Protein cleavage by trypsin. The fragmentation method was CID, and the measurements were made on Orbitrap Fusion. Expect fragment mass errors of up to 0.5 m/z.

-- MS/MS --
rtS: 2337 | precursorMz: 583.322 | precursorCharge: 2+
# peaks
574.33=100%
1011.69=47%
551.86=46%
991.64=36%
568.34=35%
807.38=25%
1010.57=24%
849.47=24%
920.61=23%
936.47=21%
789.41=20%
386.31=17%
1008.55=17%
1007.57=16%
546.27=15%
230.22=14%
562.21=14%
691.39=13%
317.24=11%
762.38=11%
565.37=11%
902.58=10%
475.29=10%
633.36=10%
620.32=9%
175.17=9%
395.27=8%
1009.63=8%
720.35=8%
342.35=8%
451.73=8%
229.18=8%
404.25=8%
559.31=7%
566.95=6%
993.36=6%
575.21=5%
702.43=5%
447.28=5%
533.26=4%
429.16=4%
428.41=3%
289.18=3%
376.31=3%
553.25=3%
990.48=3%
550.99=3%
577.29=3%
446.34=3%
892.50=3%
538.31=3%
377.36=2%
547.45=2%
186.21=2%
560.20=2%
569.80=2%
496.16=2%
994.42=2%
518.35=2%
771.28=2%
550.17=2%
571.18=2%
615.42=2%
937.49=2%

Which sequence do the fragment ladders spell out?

Precursor (2+) at m/z 583.322: neutral mass 1164.629 Da.

y ions, from the C-terminus, starting at water plus a proton (19.018):
y1 175.17: +156.15 = R
y ion 446.34: +271.17 = a mass that would fit D + R
y ion 533.26: +86.92 = S
y ion 620.32: +87.06 = S
y ion 691.39: +71.07 = A
y ion 762.38: +70.99 = A
y ion 849.47: +87.09 = S
From the last y ion up to MH+: 316.17 = S with the terminal +229.16

Reading the b ions from the N-terminus, with a proton (1.007) as the start:
b1 317.24: +316.23 = S with the terminal +229.16
b2 404.25: +87.01 = S
b3 475.29: +71.04 = A
b4 546.27: +70.98 = A
b5 633.36: +87.09 = S
b6 720.35: +86.99 = S
b7 807.38: +87.03 = S
b8 920.61: +113.23 = L/I
b9 991.64: +71.03 = A
Delta mass, final b ion to full peptide (MH+ minus water): 155.99 = R

The match is [TMT6plex]-SSAASSSLAR (calculated mass 1164.630 Da). Telling L from I takes more than these masses.

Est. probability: 99%
Matched peaks: 175.17: y_1+ | 446.34: y_4+ | 533.26: y_5+ | 620.32: y_6+ | 691.39: y_7+ | 762.38: y_8+ | 849.47: y_9+ | 317.24: b_1+ | 404.25: b_2+ | 475.29: b_3+ | 546.27: b_4+ | 633.36: b_5+ | 720.35: b_6+ | 807.38: b_7+ | 920.61: b_8+ | 991.64: b_9+ | 229.18: y_2-NH3+ | 386.31: b_2-H2O+ | 615.42: b_5-H2O+ | 702.43: b_6-H2O+ | 789.41: b_7-H2O+ | 902.58: b_8-H2O+ | 289.18: a_1+ | 376.31: a_2+ | 447.28: a_3+ | 518.35: a_4+ | 892.50: a_8+ | 574.33: prec-H2O++ | 547.45: b_4+ 13C